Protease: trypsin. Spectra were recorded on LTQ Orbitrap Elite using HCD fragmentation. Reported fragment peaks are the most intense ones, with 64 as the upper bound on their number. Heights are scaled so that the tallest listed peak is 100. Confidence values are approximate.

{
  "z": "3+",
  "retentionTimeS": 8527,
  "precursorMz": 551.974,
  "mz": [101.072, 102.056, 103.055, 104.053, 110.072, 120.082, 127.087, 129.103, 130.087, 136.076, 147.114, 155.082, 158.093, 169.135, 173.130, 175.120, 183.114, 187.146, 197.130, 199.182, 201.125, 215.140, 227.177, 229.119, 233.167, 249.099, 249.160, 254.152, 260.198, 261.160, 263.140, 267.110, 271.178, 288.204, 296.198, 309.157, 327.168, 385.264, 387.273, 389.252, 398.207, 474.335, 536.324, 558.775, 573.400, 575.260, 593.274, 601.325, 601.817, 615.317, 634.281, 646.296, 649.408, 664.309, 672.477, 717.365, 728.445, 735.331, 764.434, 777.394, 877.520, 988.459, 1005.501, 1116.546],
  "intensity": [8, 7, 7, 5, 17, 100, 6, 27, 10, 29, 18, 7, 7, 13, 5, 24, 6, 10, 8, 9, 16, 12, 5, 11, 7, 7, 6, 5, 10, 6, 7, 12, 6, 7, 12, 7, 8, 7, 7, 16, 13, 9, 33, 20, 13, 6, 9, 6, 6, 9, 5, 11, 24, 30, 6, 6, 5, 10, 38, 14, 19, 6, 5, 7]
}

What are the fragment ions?
- 101.072: Q immonium
- 102.056: a1
- 110.072: H immonium
- 120.082: F immonium
- 158.093: y1-NH3
- 175.120: y1
- 187.146: int TI-CO
- 197.130: int TI-H2O
- 199.182: int LL-CO
- 201.125: int LD-CO
- 215.140: int TI
- 227.177: int LL
- 229.119: int LD
- 233.167: int LF-CO
- 249.099: b2-H2O
- 261.160: int LF
- 267.110: b2
- 271.178: y2-NH3
- 288.204: y2
- 309.157: int PTQ-H2O
- 327.168: int PTQ
- 389.252: y3
- 398.207: int PTQA
- 536.324: y4
- 575.260: b5-H2O
- 593.274: b5
- 646.296: b6-H2O
- 649.408: y5
- 664.309: b6
- 764.434: y6
- 777.394: b7
- 877.520: y7
- 1005.501: b9

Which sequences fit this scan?
EHPTQALLDLFTIR
Assignment confidence: secure, 99%
Other candidates: none

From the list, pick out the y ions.
y1, y2, y3, y4, y5, y6 and y7.